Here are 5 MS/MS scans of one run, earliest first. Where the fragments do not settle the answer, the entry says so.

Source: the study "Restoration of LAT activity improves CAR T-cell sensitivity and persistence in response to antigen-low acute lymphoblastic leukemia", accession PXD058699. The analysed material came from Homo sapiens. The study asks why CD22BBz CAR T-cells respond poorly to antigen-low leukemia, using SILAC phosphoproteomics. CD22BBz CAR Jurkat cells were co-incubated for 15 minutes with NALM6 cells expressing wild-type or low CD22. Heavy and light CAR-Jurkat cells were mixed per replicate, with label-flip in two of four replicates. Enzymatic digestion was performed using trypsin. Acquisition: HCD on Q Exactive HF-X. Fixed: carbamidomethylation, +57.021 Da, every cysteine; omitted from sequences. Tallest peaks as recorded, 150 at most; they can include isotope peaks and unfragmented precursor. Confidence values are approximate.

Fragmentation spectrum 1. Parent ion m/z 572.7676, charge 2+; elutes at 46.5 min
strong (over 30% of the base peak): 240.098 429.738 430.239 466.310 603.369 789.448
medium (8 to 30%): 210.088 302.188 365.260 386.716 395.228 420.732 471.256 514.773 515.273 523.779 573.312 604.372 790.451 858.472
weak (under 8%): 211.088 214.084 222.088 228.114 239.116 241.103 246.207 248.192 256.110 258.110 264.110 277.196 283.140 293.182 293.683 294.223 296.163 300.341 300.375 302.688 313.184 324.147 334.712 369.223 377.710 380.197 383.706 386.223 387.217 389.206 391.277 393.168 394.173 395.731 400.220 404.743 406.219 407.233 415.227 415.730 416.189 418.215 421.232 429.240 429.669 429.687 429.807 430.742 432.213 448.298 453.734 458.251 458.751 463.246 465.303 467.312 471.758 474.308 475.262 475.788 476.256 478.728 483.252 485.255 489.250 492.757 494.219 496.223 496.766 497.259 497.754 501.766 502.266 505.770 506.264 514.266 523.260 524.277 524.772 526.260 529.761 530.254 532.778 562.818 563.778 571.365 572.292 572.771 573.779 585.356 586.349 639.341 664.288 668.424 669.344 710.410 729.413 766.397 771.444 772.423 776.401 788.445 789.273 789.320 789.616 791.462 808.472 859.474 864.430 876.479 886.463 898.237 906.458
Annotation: 294.22 = y2 +LR(+6), 365.26 = y3 +A, 466.31 = y4 +T, 603.37 = y5 +H, 302.19 = y5^2, 789.45 = y6 +W, 395.23 = y6^2, 478.73 = y7^2 +S(ph), 277.20 = y2-NH3, 448.30 = y4-H2O, 585.36 = y5-H2O, 293.18 = y5-H2O^2, 771.44 = y6-H2O, 772.42 = y6-NH3, 386.22 = y6-H2O^2, 386.72 = y6-NH3^2, 858.47 = y7-H3PO4, 429.74 = y7-H3PO4^2, 258.11 = b3-H3PO4, 523.78 = precursor-H3PO4^2, 572.77 = precursor^2, 239.12 = internal-HT, 324.15 = internal-WH, 293.68 = y5-H2O^2 iso1, 302.69 = y5^2 iso1, 387.22 = y6-NH3^2 iso1, 395.73 = y6^2 iso1, 430.24 = y7-H3PO4^2 iso1, 430.74 = y7-H3PO4^2 iso2, 467.31 = y4 iso1, 524.28 = precursor-H3PO4^2 iso1, 604.37 = y5 iso1, 790.45 = y6 iso1, 859.47 = y7-H3PO4 iso1
Possible sequences:
1. STS(ph)WHTALR(+6) (90%)
2. S(ph)TSWHTALR(+6) (10%)
Monoisotopic mass: 1143.5170 Da; Protein: Triple functional domain protein (TRIO, O75962)

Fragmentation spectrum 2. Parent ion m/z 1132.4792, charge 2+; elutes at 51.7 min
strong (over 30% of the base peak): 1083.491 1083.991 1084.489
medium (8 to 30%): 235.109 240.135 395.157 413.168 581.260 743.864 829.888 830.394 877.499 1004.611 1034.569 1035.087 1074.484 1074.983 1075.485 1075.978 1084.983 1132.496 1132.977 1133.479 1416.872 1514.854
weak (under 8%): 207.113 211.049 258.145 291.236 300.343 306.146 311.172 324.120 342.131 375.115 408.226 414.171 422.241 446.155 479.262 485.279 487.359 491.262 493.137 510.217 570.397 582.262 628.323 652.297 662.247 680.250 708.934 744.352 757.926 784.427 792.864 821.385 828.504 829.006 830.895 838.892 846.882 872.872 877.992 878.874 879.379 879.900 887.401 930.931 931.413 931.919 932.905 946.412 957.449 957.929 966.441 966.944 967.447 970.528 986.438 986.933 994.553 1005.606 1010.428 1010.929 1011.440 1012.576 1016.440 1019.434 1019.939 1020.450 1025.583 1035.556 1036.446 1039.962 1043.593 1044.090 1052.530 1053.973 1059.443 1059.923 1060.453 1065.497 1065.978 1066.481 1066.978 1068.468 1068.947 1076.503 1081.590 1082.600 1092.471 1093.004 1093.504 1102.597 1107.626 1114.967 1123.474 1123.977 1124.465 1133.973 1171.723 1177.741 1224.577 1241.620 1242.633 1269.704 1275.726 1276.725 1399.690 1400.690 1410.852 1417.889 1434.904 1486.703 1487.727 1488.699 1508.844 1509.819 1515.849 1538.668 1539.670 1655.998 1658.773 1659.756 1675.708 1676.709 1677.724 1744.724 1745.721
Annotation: 422.24 = y3 +FQK, 792.86 = y13^2, 878.87 = y15^2 +GD, 235.11 = b2 +SF, 306.15 = b3 +A, 680.25 = b7, 1538.67 = b15, 1675.71 = b16 +H, 1059.44 = b19^2 +S(ph)FQ, 258.15 = y2-NH3, 491.26 = y4-H3PO4, 628.32 = y5-H3PO4, 784.43 = y6-H3PO4, 994.55 = y8-H3PO4, 1081.59 = y9-H3PO4, 1241.62 = y10-H3PO4, 1399.69 = y12-H3PO4, 1486.70 = y13-H3PO4, 743.86 = y13-H3PO4^2, 1658.77 = y15-H3PO4, 829.89 = y15-H3PO4^2, 887.40 = y16-H3PO4^2, 930.93 = y17-H3PO4^2, 966.44 = y18-H3PO4^2, 1039.96 = y19-H3PO4^2, 662.25 = b7-H2O, 1744.72 = b17-H3PO4, 872.87 = b17-H3PO4^2, 946.41 = b18-H3PO4^2, 1010.43 = b19-H3PO4^2, 207.11 = a2, 1083.49 = precursor-H3PO4^2, 1123.47 = precursor-H2O^2, 1123.98 = precursor-NH3^2, 375.12 = internal-SDGD, 830.39 = y15-H3PO4^2 iso1, 830.90 = y15-H3PO4^2 iso2, 879.38 = y15^2 iso1, 966.94 = y18-H3PO4^2 iso1, 967.45 = y18-H3PO4^2 iso2, 1010.93 = b19-H3PO4^2 iso1, 1011.44 = b19-H3PO4^2 iso2, 1082.60 = y9-H3PO4 iso1, 1083.99 = precursor-H3PO4^2 iso1, 1084.49 = precursor-H3PO4^2 iso2, 1084.98 = precursor-H3PO4^2 iso3, 1242.63 = y10-H3PO4 iso1, 1400.69 = y12-H3PO4 iso1, 1539.67 = b15 iso1, 1676.71 = b16 iso1, 1677.72 = b16 iso2, 1745.72 = b17-H3PO4 iso1
Possible sequences:
1. SFASDGDSGTCSPLRHS(ph)FQK (98%)
Monoisotopic mass: 2262.9365 Da; Protein: Alpha-adducin (ADD1, P35611); Peptide ends: one end was not made by the enzyme

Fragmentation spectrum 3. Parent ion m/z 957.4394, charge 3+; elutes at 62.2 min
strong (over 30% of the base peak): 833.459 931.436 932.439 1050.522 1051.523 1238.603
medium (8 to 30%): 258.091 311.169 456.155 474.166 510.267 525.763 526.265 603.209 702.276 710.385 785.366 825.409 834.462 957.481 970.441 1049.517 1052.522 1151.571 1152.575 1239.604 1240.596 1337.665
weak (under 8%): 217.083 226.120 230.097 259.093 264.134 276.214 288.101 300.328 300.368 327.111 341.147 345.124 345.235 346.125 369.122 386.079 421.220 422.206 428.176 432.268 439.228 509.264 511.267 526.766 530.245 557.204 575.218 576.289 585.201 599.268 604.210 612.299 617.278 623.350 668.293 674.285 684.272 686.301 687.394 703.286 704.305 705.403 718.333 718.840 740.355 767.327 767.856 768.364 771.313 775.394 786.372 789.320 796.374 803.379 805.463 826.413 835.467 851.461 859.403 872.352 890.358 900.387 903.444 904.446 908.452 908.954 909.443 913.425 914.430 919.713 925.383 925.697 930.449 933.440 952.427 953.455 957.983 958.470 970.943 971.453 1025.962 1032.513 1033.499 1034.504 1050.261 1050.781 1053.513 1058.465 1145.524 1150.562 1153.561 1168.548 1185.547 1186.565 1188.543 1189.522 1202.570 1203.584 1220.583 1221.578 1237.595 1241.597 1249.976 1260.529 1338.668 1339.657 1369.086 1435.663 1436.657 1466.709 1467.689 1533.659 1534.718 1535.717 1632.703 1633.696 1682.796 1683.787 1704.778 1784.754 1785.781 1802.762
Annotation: 311.17 = y2 +CK(+4), 439.23 = y3 +Q, 510.27 = y4 +A, 623.35 = y5 +L, 710.39 = y6 +S, 825.41 = y7 +D, 1050.52 = y9 +PQ, 525.76 = y9^2, 1151.57 = y10 +T, 576.29 = y10^2, 1238.60 = y11 +S, 1337.67 = y12 +V, 1466.71 = y13 +E, 1682.80 = y15 +SE, 970.44 = y17^2 +PC, 276.21 = b2 +R(+6)I, 530.25 = b4 +S(ph)S, 617.28 = b5 +S, 704.31 = b6 +S, 803.38 = b7 +V, 931.44 = b8 +Q, 1533.66 = b13, 767.33 = b13^2, 1632.70 = b14 +V, 421.22 = y3-H2O, 422.21 = y3-NH3, 1032.51 = y9-H2O, 1033.50 = y9-NH3, 1220.58 = y11-H2O, 1025.96 = y18-NH3^2, 345.24 = b3-H3PO4, 432.27 = b4-H3PO4, 599.27 = b5-H2O, 686.30 = b6-H2O, 705.40 = b7-H3PO4, 785.37 = b7-H2O, 833.46 = b8-H3PO4, 913.43 = b8-H2O, 1435.66 = b13-H3PO4, 718.33 = b13-H3PO4^2, 1534.72 = b14-H3PO4, 1802.76 = b16-H2O, 903.44 = a8, 217.08 = internal-SE, 226.12 = internal-QP, 230.10 = internal-PC-CO, 258.09 = internal-PC, 259.09 = internal-EE, 327.11 = internal-PCS-H2O, 341.15 = internal-PQD, 345.12 = internal-PCS, 346.13 = internal-SEE, 428.18 = internal-PQDS, 474.17 = internal-PCSE, 603.21 = internal-PCSEE, 612.30 = internal-PQDSLA, 702.28 = internal-PCSEEV, 511.27 = y4 iso1, 526.27 = y9^2 iso1, 526.77 = y9^2 iso2, 604.21 = internal-PCSEE iso1, 718.84 = b13-H3PO4^2 iso1, 786.37 = b7-H2O iso1, 826.41 = y7 iso1, 834.46 = b8-H3PO4 iso1, 835.47 = b8-H3PO4 iso2, 904.45 = a8 iso1, 914.43 = b8-H2O iso1, 932.44 = b8 iso1, 933.44 = b8 iso2, 970.94 = y17^2 iso1, 1034.50 = y9-NH3 iso1, 1051.52 = y9 iso1, 1052.52 = y9 iso2, 1152.58 = y10 iso1, 1221.58 = y11-H2O iso1, 1239.60 = y11 iso1, 1338.67 = y12 iso1, 1436.66 = b13-H3PO4 iso1, 1535.72 = b14-H3PO4 iso1, 1633.70 = b14 iso1, 1683.79 = y15 iso1
Possible sequences:
1. R(+6)IS(ph)SSSVQPCSEEVSTPQDSLAQCK(+4) (85%)
2. R(+6)ISS(ph)SSVQPCSEEVSTPQDSLAQCK(+4) (15%)
Monoisotopic mass: 2869.2868 Da; Protein: Probable helicase with zinc finger domain (HELZ, P42694)

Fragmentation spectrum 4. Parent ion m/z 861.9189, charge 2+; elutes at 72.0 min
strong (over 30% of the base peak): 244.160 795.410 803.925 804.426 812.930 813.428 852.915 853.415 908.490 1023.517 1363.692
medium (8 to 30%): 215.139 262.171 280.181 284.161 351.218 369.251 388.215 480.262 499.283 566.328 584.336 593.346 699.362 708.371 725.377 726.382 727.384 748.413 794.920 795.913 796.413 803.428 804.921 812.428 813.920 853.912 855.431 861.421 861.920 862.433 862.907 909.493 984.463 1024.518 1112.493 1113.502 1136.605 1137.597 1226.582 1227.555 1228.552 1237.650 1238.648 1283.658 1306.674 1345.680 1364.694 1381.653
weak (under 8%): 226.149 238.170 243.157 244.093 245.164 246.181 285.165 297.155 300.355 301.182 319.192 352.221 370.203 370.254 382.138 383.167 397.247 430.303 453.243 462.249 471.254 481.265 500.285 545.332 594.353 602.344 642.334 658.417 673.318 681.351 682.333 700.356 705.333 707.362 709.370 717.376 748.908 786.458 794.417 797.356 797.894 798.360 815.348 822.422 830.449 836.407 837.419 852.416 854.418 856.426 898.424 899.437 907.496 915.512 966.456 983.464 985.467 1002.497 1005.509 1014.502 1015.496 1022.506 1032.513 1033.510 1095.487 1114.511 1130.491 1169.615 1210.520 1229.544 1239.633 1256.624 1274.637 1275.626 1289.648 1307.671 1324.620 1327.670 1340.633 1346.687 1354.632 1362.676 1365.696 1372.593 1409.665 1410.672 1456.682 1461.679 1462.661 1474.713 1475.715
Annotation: 280.18 = y2 +EK(+4), 351.22 = y3 +A, 480.26 = y4 +E, 593.35 = y5 +L, 708.37 = y6 +D, 795.41 = y7 +S, 908.49 = y8 +L, 1023.52 = y9 +D, 1136.61 = y10 +L, 1237.65 = y11 +T, 1461.68 = y13 +GS(ph), 262.17 = b2 +EK(+4), 319.19 = b3 +G, 815.35 = b7, 1130.49 = b10 +LSD, 462.25 = y4-H2O, 1005.51 = y9-H2O, 1306.67 = y12-H3PO4, 1363.69 = y13-H3PO4, 748.41 = y14-H3PO4^2, 244.16 = b2-H2O, 301.18 = b3-H2O, 388.22 = b4-H3PO4, 602.34 = b6-H3PO4, 717.38 = b7-H3PO4, 830.45 = b8-H3PO4, 1032.51 = b10-H3PO4, 1112.49 = b10-H2O, 1274.64 = b12-H3PO4, 1345.68 = b13-H3PO4, 1474.71 = b14-H3PO4, 812.93 = precursor-H3PO4^2, 852.92 = precursor-H2O^2, 861.92 = precursor^2, 215.14 = internal-TL, 382.14 = internal-S(ph)TL, 245.16 = b2-H2O iso1, 352.22 = y3 iso1, 481.27 = y4 iso1, 594.35 = y5 iso1, 709.37 = y6 iso1, 748.91 = y14-H3PO4^2 iso1, 796.41 = y7 iso1, 813.43 = precursor-H3PO4^2 iso1, 853.42 = precursor-H2O^2 iso1, 853.91 = precursor-H2O^2 iso2, 854.42 = precursor-H2O^2 iso3, 909.49 = y8 iso1, 1024.52 = y9 iso1, 1033.51 = b10-H3PO4 iso1, 1113.50 = b10-H2O iso1, 1114.51 = b10-H2O iso2, 1238.65 = y11 iso1, 1307.67 = y12-H3PO4 iso1, 1346.69 = b13-H3PO4 iso1, 1364.69 = y13-H3PO4 iso1, 1365.70 = y13-H3PO4 iso2, 1475.72 = b14-H3PO4 iso1
Possible sequences:
1. EK(+4)GS(ph)TLDLSDLEAEK(+4) (95%)
Monoisotopic mass: 1721.8212 Da; Protein: Stearoyl-CoA desaturase (SCD, O00767)

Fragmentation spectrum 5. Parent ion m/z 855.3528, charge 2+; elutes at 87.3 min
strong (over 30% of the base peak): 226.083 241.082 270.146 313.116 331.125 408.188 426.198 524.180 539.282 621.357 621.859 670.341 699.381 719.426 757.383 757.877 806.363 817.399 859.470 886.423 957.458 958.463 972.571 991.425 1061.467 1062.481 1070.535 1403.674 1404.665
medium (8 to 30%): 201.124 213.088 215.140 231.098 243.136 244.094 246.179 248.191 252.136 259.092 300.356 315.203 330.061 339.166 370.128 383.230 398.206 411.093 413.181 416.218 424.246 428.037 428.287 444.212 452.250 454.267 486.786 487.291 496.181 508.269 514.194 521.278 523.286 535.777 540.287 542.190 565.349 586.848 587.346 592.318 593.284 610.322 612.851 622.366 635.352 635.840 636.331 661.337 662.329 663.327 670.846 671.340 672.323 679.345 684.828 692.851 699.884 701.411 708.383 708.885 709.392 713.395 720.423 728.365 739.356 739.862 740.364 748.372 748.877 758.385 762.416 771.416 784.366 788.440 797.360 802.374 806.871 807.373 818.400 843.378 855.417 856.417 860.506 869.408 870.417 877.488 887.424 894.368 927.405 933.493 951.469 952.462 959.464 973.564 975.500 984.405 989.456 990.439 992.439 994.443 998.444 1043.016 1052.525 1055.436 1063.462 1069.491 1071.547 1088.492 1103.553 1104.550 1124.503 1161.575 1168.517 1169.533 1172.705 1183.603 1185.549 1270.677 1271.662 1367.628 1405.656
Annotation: 246.18 = y2 +VK, 413.18 = y3 +S(ph), 663.33 = y5 +HI, 817.40 = y7 +PG, 984.41 = y8 +S(ph), 1055.44 = y9 +A, 1168.52 = y10 +L, 684.83 = y12^2 +SL, 542.19 = b5, 315.20 = y3-H3PO4, 428.29 = y4-H3PO4, 565.35 = y5-H3PO4, 719.43 = y7-H3PO4, 886.42 = y8-H3PO4, 957.46 = y9-H3PO4, 1070.54 = y10-H3PO4, 535.78 = y10-H3PO4^2, 592.32 = y11-H3PO4^2, 1270.68 = y12-H3PO4, 635.84 = y12-H3PO4^2, 679.35 = y13-H3PO4^2, 244.09 = b3-H3PO4, 331.13 = b4-H3PO4, 411.09 = b4-H2O, 444.21 = b5-H3PO4, 524.18 = b5-H2O, 514.19 = a5, 806.36 = precursor-H3PO4^2, 720.42 = y7-H3PO4 iso1, 806.87 = precursor-H3PO4^2 iso1, 807.37 = precursor-H3PO4^2 iso2, 818.40 = y7 iso1, 887.42 = y8-H3PO4 iso1, 958.46 = y9-H3PO4 iso1, 959.46 = y9-H3PO4 iso2, 1071.55 = y10-H3PO4 iso1
Possible sequences:
1. SS(ph)SSLLAS(ph)PGHIS(ph)VK (50%)
2. S(ph)SSSLLAS(ph)PGHIS(ph)VK (40%)
3. SSS(ph)SLLAS(ph)PGHIS(ph)VK (10%)
Protein: Extended synaptotagmin-2 (ESYT2, A0FGR8)